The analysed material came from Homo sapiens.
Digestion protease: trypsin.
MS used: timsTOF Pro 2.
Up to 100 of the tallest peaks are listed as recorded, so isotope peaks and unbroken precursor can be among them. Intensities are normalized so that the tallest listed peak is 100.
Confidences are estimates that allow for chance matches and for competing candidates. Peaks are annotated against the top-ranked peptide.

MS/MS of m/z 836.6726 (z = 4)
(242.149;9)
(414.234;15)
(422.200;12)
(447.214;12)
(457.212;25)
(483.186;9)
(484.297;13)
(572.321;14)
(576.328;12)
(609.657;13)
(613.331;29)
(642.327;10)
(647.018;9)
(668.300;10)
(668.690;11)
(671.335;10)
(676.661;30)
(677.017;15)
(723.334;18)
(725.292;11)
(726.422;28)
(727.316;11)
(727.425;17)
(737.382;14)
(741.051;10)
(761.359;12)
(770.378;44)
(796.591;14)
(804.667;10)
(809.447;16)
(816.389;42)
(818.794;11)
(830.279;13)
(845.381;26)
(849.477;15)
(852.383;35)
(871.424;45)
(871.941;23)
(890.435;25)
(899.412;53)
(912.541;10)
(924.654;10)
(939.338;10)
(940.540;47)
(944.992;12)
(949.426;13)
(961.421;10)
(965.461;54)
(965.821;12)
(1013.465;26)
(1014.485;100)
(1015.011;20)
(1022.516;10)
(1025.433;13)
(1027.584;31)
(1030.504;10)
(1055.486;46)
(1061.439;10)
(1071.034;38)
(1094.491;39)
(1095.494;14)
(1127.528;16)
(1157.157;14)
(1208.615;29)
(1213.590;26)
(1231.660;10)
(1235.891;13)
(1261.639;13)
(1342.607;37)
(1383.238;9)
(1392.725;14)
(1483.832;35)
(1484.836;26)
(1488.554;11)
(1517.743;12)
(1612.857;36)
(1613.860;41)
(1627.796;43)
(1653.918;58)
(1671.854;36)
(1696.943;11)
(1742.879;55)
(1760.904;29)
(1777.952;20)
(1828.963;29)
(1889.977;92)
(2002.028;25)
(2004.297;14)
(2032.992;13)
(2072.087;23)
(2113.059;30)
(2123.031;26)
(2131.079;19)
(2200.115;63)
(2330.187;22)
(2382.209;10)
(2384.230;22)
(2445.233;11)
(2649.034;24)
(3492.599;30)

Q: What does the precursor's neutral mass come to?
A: Taking the proton mass 1.00728 off the m/z and then multiplying by 4 gives 3342.661 Da.

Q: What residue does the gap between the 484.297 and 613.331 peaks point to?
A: Delta = 129.034; match: glutamate (E) (residue mass 129.043).

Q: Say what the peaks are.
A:
457.212: y_3
770.378: y_6
899.412: y_7
1013.465: y_8
1213.590: y_10
1342.607: y_11
484.297: b_4
613.331: b_5
726.422: b_6
414.234: b_7²⁺
940.540: b_8
1027.584: b_9
1613.860: b_14
1760.904: b_15
944.992: b_16²⁺
2002.028: b_17
2131.079: b_18
2445.233: b_21
809.447: b_7-H2O
1742.879: b_15-H2O
871.941: b_15-H2O²⁺
2113.059: b_18-H2O
2200.115: b_19-H2O
727.425: b_6 13C

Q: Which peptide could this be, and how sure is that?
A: {"RVLDELTLSKTDLEM[Oxidation]QIESLNEELAYM[Oxidation]K": "99%"}
Another precursor seems to contribute: IVKPNGEKPDEFESGISQALLELEM[Oxidation]NSDLK (4+, m/z 837.42): y_6 723.334, y_8 965.461, b_15 1627.796, b_22 2382.209